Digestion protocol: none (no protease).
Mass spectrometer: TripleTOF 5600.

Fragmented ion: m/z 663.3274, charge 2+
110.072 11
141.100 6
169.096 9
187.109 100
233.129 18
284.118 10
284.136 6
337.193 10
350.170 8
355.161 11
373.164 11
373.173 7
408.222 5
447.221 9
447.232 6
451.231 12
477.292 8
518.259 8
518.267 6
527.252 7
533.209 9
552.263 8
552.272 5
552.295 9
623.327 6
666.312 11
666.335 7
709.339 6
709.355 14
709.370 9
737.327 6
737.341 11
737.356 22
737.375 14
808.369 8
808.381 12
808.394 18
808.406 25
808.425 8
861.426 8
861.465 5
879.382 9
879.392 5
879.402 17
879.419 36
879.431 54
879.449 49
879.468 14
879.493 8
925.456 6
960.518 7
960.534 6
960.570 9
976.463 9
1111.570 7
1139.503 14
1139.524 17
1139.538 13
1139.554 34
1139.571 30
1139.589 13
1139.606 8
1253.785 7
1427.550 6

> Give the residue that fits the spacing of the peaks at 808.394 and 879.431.
The residue matching the gap of 71.037 is alanine (A), residue mass 71.037.

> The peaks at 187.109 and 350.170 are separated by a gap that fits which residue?
They sit 163.061 apart, and that matches tyrosine (Y) (residue mass 163.063).

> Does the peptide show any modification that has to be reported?
None.

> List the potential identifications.
* HETLAGGAAAPYPA [near certain]

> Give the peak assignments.
187.109 → y2
879.431 → b10
1139.554 → b12
737.356 → b8
808.394 → b9
666.312 → b7
110.072 → H immonium
447.221 → y4
169.096 → y2-H2O
350.170 → y3
861.426 → b10-H2O
518.259 → y5
552.272 → b5

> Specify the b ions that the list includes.
b5, b7, b8, b9, b10 and b12.

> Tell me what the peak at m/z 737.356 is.
The signal at m/z 737.356 corresponds to b8, namely the first 8 residues (HETLAGGA), charge 1+.

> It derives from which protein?
Protein shisa-5 (SHISA5, Q8N114), residues 210 to 223.